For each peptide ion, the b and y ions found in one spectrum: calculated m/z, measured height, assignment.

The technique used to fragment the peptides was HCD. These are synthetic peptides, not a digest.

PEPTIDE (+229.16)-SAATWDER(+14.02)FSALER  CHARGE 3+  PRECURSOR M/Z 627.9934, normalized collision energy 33
175.119|15% (y1)
317.202|2% (b1)
388.239|2% (b2)
446.754|8% (y7 2+)
459.276|4% (b3)
488.283|2% (y4)
511.275|100% (y8 2+)
560.324|5% (b4)
575.315|4% (y5)
580.799|1% (b8 2+)
697.849|1% (b10 2+)
722.383|6% (y6)
733.367|5% (b11 2+)
746.403|2% (b5)
783.389|2% (y13 2+)
789.909|6% (b12 2+)
854.431|11% (b13 2+)
861.430|29% (b6)
990.473|2% (b7)

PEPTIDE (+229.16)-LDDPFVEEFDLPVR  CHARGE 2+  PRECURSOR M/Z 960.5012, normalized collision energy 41
175.119|30% (y1)
274.187|2% (y2)
343.254|13% (b1)
371.240|23% (y3)
458.281|41% (b2)
484.324|100% (y4)
573.308|85% (b3)
599.351|3% (y5)
670.361|6% (b4)
746.420|7% (y6)
817.429|16% (b5)
875.462|6% (y7)
916.498|6% (b6)
1004.505|2% (y8)
1045.540|4% (b7)
1174.583|2% (b8)
1250.642|1% (y10)
1347.694|21% (y11)
1436.678|2% (b10)
1462.721|1% (y12)

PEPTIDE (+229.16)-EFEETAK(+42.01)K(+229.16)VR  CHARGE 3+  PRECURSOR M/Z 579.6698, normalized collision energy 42
175.119|100% (y1)
274.187|13% (y2)
316.226|3% (y3 2+)
359.213|70% (b1)
401.279|8% (y4 2+)
436.798|11% (y5 2+)
487.321|45% (y6 2+)
506.281|51% (b2)
551.843|29% (y7 2+)
616.364|14% (y8 2+)
631.445|9% (y3)
635.324|91% (b3)
689.898|57% (y9 2+)
732.411|33% (b8 2+)
764.366|63% (b4)
801.551|12% (y4)
865.414|31% (b5)
872.588|12% (y5)
936.451|21% (b6)
973.636|15% (y6)
1102.678|11% (y7)
1106.557|16% (b7)
1231.721|9% (y8)

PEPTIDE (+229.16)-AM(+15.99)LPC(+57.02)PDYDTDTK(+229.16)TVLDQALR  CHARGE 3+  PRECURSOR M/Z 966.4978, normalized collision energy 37
175.119|33% (y1)
288.203|3% (y2)
301.207|33% (b1)
359.240|6% (y3)
448.243|28% (b2)
487.299|100% (y4)
561.327|24% (b3)
602.326|9% (y5)
636.896|8% (y9 2+)
687.419|64% (y10 2+)
715.410|8% (y6)
744.933|5% (y11 2+)
795.457|42% (y12 2+)
814.478|6% (y7)
818.410|7% (b5)
852.970|4% (y13 2+)
915.526|10% (y8)
934.502|27% (y14 2+)
991.984|2% (b13 2+)
1030.490|4% (b7)
1040.542|17% (y16 2+)
1092.042|2% (b15 2+)
1120.557|4% (y17 2+)
1169.083|18% (y18 2+)
1206.097|3% (b17 2+)
1225.625|3% (y19 2+)
1272.784|2% (y9)
1373.831|4% (y10)
1589.906|2% (y12)

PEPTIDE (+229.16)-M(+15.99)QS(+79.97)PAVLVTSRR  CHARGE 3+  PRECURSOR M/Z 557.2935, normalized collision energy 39
166.114|2% (y2 2+)
175.119|100% (y1)
209.630|2% (y3 2+)
260.154|6% (y4 2+)
309.688|16% (y5 2+)
331.220|5% (y2)
366.230|37% (y6 2+)
377.206|9% (b1)
415.764|13% (y7 2+)
418.252|9% (y3)
451.283|3% (y8 2+)
499.809|80% (y9 2+)
505.264|7% (b2)
519.300|33% (y4)
618.368|24% (y5)
731.452|20% (y6)
748.381|3% (b11 2+)
830.521|6% (y7)
840.352|6% (b5)

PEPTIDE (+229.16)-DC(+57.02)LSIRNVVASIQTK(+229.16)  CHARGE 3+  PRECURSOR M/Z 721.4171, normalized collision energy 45
345.197|24% (b1)
376.276|100% (y1)
477.323|72% (y2)
487.768|10% (b6 2+)
505.228|25% (b2)
544.790|8% (b7 2+)
594.324|9% (b8 2+)
605.382|21% (y3)
618.312|25% (b3)
643.858|8% (b9 2+)
705.344|45% (b4)
718.466|7% (y4)
722.893|14% (b11 2+)
805.498|13% (y5)
818.428|19% (b5)
843.464|3% (b13 2+)
876.535|12% (y6)
909.527|5% (y14 2+)
1187.640|4% (b8)
1444.778|2% (b11)

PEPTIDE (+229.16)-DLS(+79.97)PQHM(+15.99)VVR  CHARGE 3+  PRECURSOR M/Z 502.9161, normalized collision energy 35
175.119|100% (y1)
274.187|24% (y2)
329.179|70% (y5 2+)
345.197|93% (b1)
373.256|87% (y3)
441.734|31% (y7 2+)
494.229|21% (b6 2+)
520.291|68% (y4)
657.350|59% (y5)
785.409|8% (y6)
850.391|24% (b5)

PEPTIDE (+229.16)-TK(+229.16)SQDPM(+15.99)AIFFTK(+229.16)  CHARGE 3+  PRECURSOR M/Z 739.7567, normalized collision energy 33
376.276|6% (y1)
452.287|3% (b4 2+)
477.323|10% (y2)
509.800|100% (b5 2+)
558.327|2% (b6 2+)
600.338|4% (y8 2+)
624.392|12% (y3)
631.844|8% (b7 2+)
667.363|13% (b8 2+)
723.905|9% (b9 2+)
771.460|18% (y4)
797.439|3% (b10 2+)
884.544|4% (y5)
955.581|3% (y6)
1018.593|5% (b5)
1199.670|3% (y8)